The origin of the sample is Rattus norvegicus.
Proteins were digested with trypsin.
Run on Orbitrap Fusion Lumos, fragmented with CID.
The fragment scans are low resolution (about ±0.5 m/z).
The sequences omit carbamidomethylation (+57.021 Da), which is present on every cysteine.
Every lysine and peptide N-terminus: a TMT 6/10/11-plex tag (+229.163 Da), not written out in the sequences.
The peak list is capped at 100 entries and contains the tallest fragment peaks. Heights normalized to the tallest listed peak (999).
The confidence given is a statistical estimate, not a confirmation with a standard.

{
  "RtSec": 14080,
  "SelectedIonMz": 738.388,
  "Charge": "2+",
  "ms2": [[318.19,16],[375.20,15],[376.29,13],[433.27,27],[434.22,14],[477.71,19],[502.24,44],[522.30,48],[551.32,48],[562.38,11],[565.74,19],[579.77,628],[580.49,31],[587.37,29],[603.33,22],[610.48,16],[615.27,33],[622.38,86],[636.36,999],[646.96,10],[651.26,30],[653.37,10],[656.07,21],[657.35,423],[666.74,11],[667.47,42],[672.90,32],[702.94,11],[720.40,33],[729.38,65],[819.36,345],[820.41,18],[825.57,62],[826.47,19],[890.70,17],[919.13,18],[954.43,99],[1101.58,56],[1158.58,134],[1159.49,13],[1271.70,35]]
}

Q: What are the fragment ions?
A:
* 318.19 = y2
* 375.20 = y3
* 522.30 = y4
* 651.26 = y5
* 819.36 = y7
* 657.35 = b5
* 825.57 = b7
* 954.43 = b8
* 1101.58 = b9
* 1158.58 = b10
* 1271.70 = b11
* 729.38 = precursor-H2O^2+
* 820.41 = y7 iso1
* 826.47 = b7 iso1
* 1159.49 = b10 iso1

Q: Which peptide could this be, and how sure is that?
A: AEAGVPAEFGIW
Confidence in the match: confident, 99%